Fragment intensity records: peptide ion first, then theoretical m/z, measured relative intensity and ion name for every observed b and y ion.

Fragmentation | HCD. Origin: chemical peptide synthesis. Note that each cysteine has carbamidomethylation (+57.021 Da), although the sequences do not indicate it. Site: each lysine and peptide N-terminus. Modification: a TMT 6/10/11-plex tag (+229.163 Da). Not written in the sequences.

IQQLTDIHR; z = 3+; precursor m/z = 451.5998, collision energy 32
641.337 | 999 y5; 599.371 | 849 b3; 471.313 | 799 b2; 540.289 | 519 y4; 425.262 | 490 y3; 343.254 | 420 b1; 175.119 | 260 y1; 312.178 | 210 y2
754.421 | 190 y6; 712.456 | 100 b4; 321.172 | 90 y5^2+; 213.135 | 80 y3^2+; 928.530 | 60 b6; 156.593 | 40 y2^2+; 270.648 | 40 y4^2+; 882.479 | 30 y7
377.714 | 10 y6^2+

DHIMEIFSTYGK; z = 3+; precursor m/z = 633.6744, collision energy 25
428.215 | 999 b5^2+; 484.757 | 869 b6^2+; 433.297 | 699 y2; 596.361 | 559 y3; 784.440 | 430 y5; 697.408 | 310 y4; 558.292 | 280 b7^2+; 376.276 | 210 y1
931.509 | 210 y6; 855.423 | 200 b5; 968.507 | 180 b6; 595.340 | 120 b3; 601.807 | 110 b8^2+; 1115.576 | 60 b7; 363.694 | 50 b4^2+; 726.381 | 50 b4
298.684 | 40 y3^2+; 349.208 | 40 y4^2+; 298.174 | 30 b3^2+

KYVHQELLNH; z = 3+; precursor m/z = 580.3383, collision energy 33
156.077 | 999 y1; 622.364 | 889 b6^2+; 678.906 | 639 b7^2+; 792.469 | 370 b9^2+; 735.448 | 300 b8^2+; 557.842 | 280 b5^2+; 493.813 | 250 b4^2+; 270.120 | 240 y2
425.284 | 140 b3^2+; 375.749 | 70 b2^2+; 849.560 | 60 b3; 294.218 | 50 b1^2+; 383.204 | 40 y3; 496.288 | 40 y4; 587.428 | 40 b1; 750.491 | 30 b2
986.619 | 30 b4; 625.330 | 20 y5; 890.448 | 20 y7; 753.389 | 10 y6

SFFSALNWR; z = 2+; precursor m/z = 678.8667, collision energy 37
769.408 | 999 b5; 175.119 | 749 y1; 996.535 | 559 b7; 317.202 | 519 b1; 698.371 | 519 b4; 882.492 | 490 b6; 464.271 | 370 b2; 1040.531 | 340 y8
893.463 | 320 y7; 611.339 | 300 b3; 746.394 | 250 y6; 361.198 | 210 y2; 659.362 | 120 y5; 475.241 | 100 y3; 588.325 | 60 y4

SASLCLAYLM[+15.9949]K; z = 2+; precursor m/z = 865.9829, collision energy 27
932.507 | 999 b7; 748.386 | 709 b5; 861.470 | 669 b6; 799.459 | 609 y4; 376.276 | 599 y1; 588.355 | 569 b4; 1095.571 | 519 b8; 636.395 | 500 y3
388.239 | 480 b2; 475.271 | 440 b3; 317.202 | 400 b1; 1208.655 | 370 b9; 1143.610 | 300 y7; 523.311 | 290 y2; 983.580 | 260 y6

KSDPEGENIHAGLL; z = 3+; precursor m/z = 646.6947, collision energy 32
395.247 | 999 b3^2+; 658.348 | 549 b8^2+; 714.890 | 390 b9^2+; 601.327 | 100 b7^2+; 508.295 | 60 b5^2+; 510.303 | 60 y5; 1149.590 | 50 y11; 789.487 | 30 b3
536.806 | 20 b6^2+; 783.420 | 20 b10^2+; 245.186 | 10 y2; 294.218 | 10 b1^2+; 337.734 | 10 b2^2+

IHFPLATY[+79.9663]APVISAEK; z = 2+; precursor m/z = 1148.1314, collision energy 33
627.382 | 999 b3; 480.313 | 759 b2; 376.276 | 410 y1; 1668.881 | 400 y13; 972.593 | 380 y7; 343.254 | 370 b1; 663.387 | 300 y4; 977.008 | 270 y15^2+
776.472 | 220 y5; 837.518 | 190 b5; 1458.744 | 150 y11; 576.355 | 140 y3; 505.318 | 130 y2; 1043.630 | 130 y8; 908.556 | 110 b6; 1387.707 | 100 y10
1323.670 | 80 b9; 724.434 | 70 b4; 1286.660 | 70 y9; 1815.949 | 60 y14; 834.944 | 50 y13^2+; 1252.633 | 50 b8; 1519.791 | 50 b11; 1632.875 | 50 b12
1919.987 | 40 b15; 1953.008 | 30 y15

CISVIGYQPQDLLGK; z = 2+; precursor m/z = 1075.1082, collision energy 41
590.317 | 999 b3; 689.385 | 699 b4; 390.201 | 629 b1; 999.604 | 629 y7; 859.491 | 519 b6; 433.297 | 470 y2; 802.469 | 420 b5; 503.285 | 360 b2
659.465 | 310 y4; 376.276 | 300 y1; 774.492 | 230 y5; 1022.554 | 210 b7; 546.381 | 180 y3; 1150.613 | 150 b8; 1490.751 | 100 b11; 1347.747 | 70 y10

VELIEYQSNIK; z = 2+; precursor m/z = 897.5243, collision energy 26
376.276 | 999 y1; 1110.599 | 939 y7; 813.492 | 909 b5; 684.449 | 889 b4; 571.365 | 799 b3; 458.281 | 749 b2; 981.557 | 739 y6; 329.239 | 609 b1
690.435 | 559 y4; 1465.810 | 519 y10; 1223.683 | 509 y8; 818.493 | 500 y5; 1418.773 | 440 b10; 976.555 | 420 b6; 1336.767 | 400 y9; 1104.614 | 380 b7
489.360 | 270 y2; 1305.689 | 250 b9; 603.403 | 210 y3; 1191.646 | 160 b8; 668.887 | 30 y9^2+; 733.409 | 20 y10^2+

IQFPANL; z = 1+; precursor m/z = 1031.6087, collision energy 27
618.381 | 999 b3; 471.313 | 529 b2; 900.514 | 230 b6; 343.254 | 210 b1; 414.235 | 190 y4; 786.471 | 130 b5; 561.303 | 90 y5; 689.362 | 60 y6
715.434 | 40 b4; 246.145 | 20 y2

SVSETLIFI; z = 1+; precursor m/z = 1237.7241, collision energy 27
959.561 | 999 b7; 846.477 | 609 b6; 1106.630 | 360 b8; 733.393 | 240 b5; 632.345 | 140 b4; 416.271 | 70 b2; 503.303 | 40 b3; 317.202 | 20 b1

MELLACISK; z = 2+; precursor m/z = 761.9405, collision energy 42
490.253 | 999 b2; 603.337 | 639 b3; 716.421 | 390 b4; 361.211 | 380 b1; 463.308 | 380 y2; 376.276 | 280 y1; 787.459 | 220 b5; 807.460 | 210 y5
736.422 | 170 y4; 576.392 | 140 y3; 947.489 | 120 b6; 920.544 | 110 y6; 1033.628 | 50 y7; 1060.573 | 30 b7; 1162.670 | 30 y8; 1147.605 | 20 b8